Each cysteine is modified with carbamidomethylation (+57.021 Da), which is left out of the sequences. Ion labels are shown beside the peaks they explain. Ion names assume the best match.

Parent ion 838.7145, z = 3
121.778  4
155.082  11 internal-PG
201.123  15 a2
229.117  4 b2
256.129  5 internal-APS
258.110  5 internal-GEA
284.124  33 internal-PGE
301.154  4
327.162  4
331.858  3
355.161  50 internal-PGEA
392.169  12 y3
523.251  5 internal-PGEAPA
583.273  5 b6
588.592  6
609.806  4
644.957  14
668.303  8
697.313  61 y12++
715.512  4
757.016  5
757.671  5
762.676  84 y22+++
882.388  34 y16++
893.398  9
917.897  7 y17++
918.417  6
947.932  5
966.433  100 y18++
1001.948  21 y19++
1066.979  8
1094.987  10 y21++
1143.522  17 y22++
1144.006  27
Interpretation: EVPGEAPAPSADPARPHACPDCGR (probable, 90%)
Mods: only the fixed ones; Share of listed intensity explained: 81%; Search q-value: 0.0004; Order not fixed by the main ion series: E1-V2, G4-E5, P9-D12, P13-D21, C22-R24

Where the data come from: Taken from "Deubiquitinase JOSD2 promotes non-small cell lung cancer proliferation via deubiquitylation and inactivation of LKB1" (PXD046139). Organism(s): Homo sapiens. Conditions of this sample: material: cell lysate affinity pull-down. For digestion, trypsin was used. How were the spectra acquired? On Q Exactive Plus, using HCD.